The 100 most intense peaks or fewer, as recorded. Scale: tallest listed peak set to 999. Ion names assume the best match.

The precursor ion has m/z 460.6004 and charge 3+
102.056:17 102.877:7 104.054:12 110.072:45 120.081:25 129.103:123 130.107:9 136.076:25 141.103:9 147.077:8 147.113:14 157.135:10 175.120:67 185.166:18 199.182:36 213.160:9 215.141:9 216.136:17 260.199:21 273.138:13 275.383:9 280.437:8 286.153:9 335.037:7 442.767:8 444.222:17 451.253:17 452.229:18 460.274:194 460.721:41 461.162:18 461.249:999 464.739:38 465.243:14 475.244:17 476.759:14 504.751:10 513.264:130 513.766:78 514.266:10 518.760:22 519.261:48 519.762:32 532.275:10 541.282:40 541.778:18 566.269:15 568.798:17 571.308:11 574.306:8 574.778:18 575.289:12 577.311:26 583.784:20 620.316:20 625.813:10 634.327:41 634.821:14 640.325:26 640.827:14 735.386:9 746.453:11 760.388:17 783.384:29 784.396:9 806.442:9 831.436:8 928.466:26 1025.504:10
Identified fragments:
| m/z | ion |
|---|---|
| 175.120 | y1 +R |
| 475.244 | y3 +YH |
| 574.306 | y4 +V |
| 928.466 | y8 |
| 464.739 | y8²⁺ |
| 513.264 | y9²⁺ +P |
| 577.311 | y10²⁺ +K |
| 504.751 | y9-NH3²⁺ |
| 568.798 | y10-NH3²⁺ |
| 199.182 | a2 |
| 102.056 | Imm-E |
| 110.072 | Imm-H |
| 136.076 | Imm-Y |
| 465.243 | y8²⁺ iso1 |
| 513.766 | y9²⁺ iso1 |
| 514.266 | y9²⁺ iso2 |
What it could be:
1. IIKPPAGEVYHR | 99%
Monoisotopic mass: 1378.7721 Da
Precursor error: +5.2 ppm
Share of listed intensity explained: 21%
Bonds covered: 6 of 11
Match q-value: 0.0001
Organism: Acididesulfobacillus acetoxydans
Residues the ladder does not order: P5-E8, Y10-H11

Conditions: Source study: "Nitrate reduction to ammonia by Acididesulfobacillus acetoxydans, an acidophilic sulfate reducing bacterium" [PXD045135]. Sample from Acididesulfobacillus acetoxydans. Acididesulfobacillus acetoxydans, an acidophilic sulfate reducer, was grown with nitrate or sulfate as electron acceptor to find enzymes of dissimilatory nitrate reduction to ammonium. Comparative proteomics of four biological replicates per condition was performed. Sample conditions: strain: DSM 29876; material: cells; medium: anoxic basal medium with glycerol and yeast extract; time: mid-exponential phase; treatment: sulfate as electron acceptor (20 mM sulfate). Cleaved with trypsin. Spectra were recorded on Orbitrap Exploris 480 using HCD fragmentation.